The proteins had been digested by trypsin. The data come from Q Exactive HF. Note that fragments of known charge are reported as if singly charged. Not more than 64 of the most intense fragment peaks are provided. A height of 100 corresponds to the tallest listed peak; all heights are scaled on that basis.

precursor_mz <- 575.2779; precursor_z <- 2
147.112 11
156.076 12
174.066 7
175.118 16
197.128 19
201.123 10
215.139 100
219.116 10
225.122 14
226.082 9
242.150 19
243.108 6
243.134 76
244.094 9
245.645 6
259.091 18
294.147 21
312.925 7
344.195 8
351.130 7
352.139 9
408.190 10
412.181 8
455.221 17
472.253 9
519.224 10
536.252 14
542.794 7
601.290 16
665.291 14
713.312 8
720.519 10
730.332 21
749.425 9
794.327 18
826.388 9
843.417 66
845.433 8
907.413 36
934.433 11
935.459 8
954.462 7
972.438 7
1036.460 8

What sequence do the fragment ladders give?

In neutral form, the 2+ precursor at m/z 575.2779 has a mass of 1148.541 Da.

y ladder, read from the C-terminal end, beginning with water plus a proton (19.018):
y1 147.112: +128.094 = K
y2 294.147: +147.035 = M(+15.99)
y4 536.252: +242.105 = possibly N + Q
y5 665.291: +129.039 = E
y6 794.327: +129.036 = E
y7 907.413: +113.086 = L/I
y8 1036.460: +129.047 = E
Subtracting the last y ion from MH+: 113.09 = L/I

These singly charged ions give only part of the sequence: LELEE(242.105 Da)M(ox)K. Leu and Ile weigh the same, so both are written L.

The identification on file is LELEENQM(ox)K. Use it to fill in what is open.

NQ weighs 242.102, for the gap of 242.105.
Total: 1148.538 Da calculated, 1148.541 Da from the precursor.

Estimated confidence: near certain, 99%
Explained peaks: y1+ (147.112); a2+ (215.139); b2-H2O+ (225.122); internal EN-H2O (226.082); internal NQ (243.108); b2+ (243.134); internal EN (244.094); internal EE (259.091); y2+ (294.147); y4-CH4SO+ (472.253); y4-NH3+ (519.224); y4+ (536.252); y5-CH4SO+ (601.290); y5+ (665.291); y6-CH4SO+ (730.332); y6+ (794.327); y7-CH4SO+ (843.417); y7+ (907.413); y8+ (1036.460)